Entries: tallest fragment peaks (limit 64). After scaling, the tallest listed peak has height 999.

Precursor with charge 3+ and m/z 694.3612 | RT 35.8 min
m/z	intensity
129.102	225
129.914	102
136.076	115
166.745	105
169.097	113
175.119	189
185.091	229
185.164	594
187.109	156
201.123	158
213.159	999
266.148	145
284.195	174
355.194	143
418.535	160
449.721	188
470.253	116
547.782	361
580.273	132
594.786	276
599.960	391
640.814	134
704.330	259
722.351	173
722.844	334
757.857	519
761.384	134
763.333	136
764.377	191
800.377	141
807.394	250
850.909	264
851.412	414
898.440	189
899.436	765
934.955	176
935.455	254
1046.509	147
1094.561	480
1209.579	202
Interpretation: VLAPSVAYADPVHVDDEKR (confidence 99%)
Modified residues: none; Molecular formula: C92H145N25O30; Monoisotopic mass: 2080.0589 Da; Precursor mass error: +1.4 ppm; Share of listed intensity explained: 74%; Bond coverage: 12 of 18; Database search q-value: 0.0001; From protein: Piwi domain-containing protein (csr-1, H2KZD5); Species: Caenorhabditis elegans; Observed mass: 2080.062 Da; Stretches of unproven order: V1-L2, P11-V12, V14-K18
Matched peaks:
* 136.076 = immonium Y
* 169.097 = internal-AP
* 175.119 = y1
* 185.091 = internal-PS
* 185.164 = a2
* 187.109 = internal-SV
* 213.159 = b2
* 284.195 = b3
* 355.194 = internal-APSV
* 449.721 = y7^2
* 547.782 = y9^2
* 599.960 = y16^3
* 640.814 = y11^2
* 722.351 = y12^2
* 757.857 = y13^2
* 761.384 = y6
* 807.394 = y14^2
* 850.909 = y15^2
* 851.412 = y15^2 M+1
* 898.440 = y7
* 899.436 = y16^2
* 934.955 = y17^2
* 935.455 = y17^2 M+1
* 1094.561 = y9
* 1209.579 = y10

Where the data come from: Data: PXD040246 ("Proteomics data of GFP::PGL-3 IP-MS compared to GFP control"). Source species: Caenorhabditis elegans. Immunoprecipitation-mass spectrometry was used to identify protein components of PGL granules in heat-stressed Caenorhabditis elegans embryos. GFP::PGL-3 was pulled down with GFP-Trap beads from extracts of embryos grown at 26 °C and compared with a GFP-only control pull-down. Sample details: material: embryos; treatment: heat stress (26 °C); extract: GFP-Trap immunoprecipitation. Proteins were digested with trypsin. MS2 spectra: HCD, acquired on Orbitrap Exploris 480.